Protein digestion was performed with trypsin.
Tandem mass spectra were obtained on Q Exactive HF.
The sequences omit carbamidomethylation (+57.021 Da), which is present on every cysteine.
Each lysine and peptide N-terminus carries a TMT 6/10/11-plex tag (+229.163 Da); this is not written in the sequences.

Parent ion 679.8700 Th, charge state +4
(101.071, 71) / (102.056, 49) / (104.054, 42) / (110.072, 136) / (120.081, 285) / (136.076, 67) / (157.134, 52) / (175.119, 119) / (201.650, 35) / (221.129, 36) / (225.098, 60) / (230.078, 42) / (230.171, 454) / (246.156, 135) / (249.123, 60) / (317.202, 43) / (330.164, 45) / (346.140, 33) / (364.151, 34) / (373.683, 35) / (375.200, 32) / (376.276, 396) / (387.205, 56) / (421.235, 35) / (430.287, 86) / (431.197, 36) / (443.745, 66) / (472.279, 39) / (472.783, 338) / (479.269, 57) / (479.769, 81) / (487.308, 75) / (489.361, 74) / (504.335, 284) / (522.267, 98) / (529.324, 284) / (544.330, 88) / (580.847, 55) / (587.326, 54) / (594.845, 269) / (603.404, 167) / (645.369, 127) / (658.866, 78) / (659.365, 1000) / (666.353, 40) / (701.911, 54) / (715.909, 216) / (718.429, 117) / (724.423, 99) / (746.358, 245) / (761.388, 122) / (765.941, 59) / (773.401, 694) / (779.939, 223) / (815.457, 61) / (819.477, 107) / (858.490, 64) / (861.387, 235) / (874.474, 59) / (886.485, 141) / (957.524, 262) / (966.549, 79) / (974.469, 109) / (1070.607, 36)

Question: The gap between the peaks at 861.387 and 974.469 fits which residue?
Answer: Taking the difference yields 113.082, in agreement with leucine or isoleucine (L/I), residue mass 113.084.

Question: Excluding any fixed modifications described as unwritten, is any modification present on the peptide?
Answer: No modifications to list.

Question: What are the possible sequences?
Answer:
1) QNKDLMELQALIDSHFEAR: 99%

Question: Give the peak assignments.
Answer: 659.365 [b7^2+], 230.171 [cleaved tag], 472.783 [b4^2+], 120.081 [Imm-F], 529.324 [b5^2+], 594.845 [b6^2+], 746.358 [y6], 861.387 [y7], 779.939 [b9^2+], 715.909 [b8^2+], 110.072 [Imm-H], 246.156 [y2], 175.119 [y1], 974.469 [y8], 522.267 [y4], 101.071 [Imm-Q], 815.457 [b10^2+], 225.098 [int. SH], 102.056 [Imm-E], 330.164 [y5^2+], 104.054 [Imm-M], 431.197 [y7^2+], 373.683 [y6^2+], 375.200 [y3]
Looks chimeric with: SINDNIAIFTDVQK [z=3] - 376.276 [y1], 430.287 [b2], 504.335 [y2], 544.330 [b3], 603.404 [y3], 718.429 [y4], 773.401 [b5], 819.477 [y5], 886.485 [b6], 957.524 [b7], 966.549 [y6], 1070.607 [b8]